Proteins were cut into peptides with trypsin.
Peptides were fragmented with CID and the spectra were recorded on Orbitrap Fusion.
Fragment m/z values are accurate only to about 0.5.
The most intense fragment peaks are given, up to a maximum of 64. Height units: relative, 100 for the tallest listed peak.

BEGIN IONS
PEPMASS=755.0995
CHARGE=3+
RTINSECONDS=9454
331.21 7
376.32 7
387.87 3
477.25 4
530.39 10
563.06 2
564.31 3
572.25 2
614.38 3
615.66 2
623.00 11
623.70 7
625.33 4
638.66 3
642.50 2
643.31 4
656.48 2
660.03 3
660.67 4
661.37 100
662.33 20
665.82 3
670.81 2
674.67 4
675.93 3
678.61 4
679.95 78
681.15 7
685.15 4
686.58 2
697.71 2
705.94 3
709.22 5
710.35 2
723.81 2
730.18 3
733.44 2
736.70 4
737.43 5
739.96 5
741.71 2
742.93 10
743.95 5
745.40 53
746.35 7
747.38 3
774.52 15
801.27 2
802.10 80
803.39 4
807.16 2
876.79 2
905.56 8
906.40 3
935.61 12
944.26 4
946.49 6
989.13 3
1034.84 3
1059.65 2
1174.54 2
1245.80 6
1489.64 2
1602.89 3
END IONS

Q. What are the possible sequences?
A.
* (+229.16)-LSMLSGQIADIMLPSTK(+229.16): 0.99

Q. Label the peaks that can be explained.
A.
m/z 331.21: y(4)++
m/z 376.32: y(1)
m/z 387.87: y(5)++
m/z 477.25: y(2)
m/z 530.39: b(8)++
m/z 564.31: y(3)
m/z 623.00: b(10)++
m/z 656.48: b(4)-H2O
m/z 661.37: y(4)
m/z 662.33: y(4) 13C
m/z 679.95: b(11)++
m/z 742.93: y(12)-H2O++
m/z 745.40: b(12)++
m/z 774.52: y(5)
m/z 802.10: b(13)++
m/z 905.56: y(6)
m/z 906.40: y(6) 13C
m/z 935.61: b(16)-H2O++
m/z 946.49: b(7)
m/z 1059.65: b(8)
m/z 1245.80: b(10)
m/z 1602.89: b(13)